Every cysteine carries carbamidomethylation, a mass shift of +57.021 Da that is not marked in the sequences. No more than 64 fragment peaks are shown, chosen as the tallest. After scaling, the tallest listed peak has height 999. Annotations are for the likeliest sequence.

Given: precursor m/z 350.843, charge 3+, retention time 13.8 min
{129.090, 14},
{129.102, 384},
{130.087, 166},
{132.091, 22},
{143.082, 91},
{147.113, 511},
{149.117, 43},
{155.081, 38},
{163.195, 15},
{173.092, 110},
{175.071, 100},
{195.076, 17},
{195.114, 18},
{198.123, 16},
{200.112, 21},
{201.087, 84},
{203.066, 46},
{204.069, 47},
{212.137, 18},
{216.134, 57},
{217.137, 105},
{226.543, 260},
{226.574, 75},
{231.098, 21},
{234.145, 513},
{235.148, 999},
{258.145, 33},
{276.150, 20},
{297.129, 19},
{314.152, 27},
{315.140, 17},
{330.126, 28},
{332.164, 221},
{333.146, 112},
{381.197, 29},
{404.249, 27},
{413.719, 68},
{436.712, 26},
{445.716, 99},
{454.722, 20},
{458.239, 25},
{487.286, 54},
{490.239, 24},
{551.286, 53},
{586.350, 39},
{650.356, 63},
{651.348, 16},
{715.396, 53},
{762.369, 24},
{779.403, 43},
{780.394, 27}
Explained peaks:
- 147.113: y1 +K
- 276.150: y2 +E
- 404.249: y3 +K
- 551.286: y4 +M[Oxidation]
- 650.356: y5 +V
- 779.403: y6 +E
- 454.722: y7^2 +E
- 490.239: y8^2 +A
- 143.082: b2 +AA
- 129.102: y1-H2O
- 130.087: y1-NH3
- 258.145: y2-H2O
- 487.286: y4-CH4SO
- 715.396: y6-CH4SO
- 762.369: y6-NH3
- 381.197: y6-H2O^2
- 445.716: y7-H2O^2
First choice: AAEEVM[Oxidation]KEK (confidence 0.99)
Mods: oxidation on M6
Explained intensity: 34%
Protein: ABC-type transport system, periplasmic component/surface lipoprotein (Ferpe_0004, H9U9H4)
Residues: 73-81
Organism: Fervidobacterium pennivorans
Residues whose order the peaks leave open: none

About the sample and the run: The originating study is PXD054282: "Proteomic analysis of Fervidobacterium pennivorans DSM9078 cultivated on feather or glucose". The sample was prepared from Fervidobacterium pennivorans DSM 9078. The sample: strain: DSM 9078; genome: CP003260. Proteolytic enzyme: trypsin. Instrument = Orbitrap Exploris 480.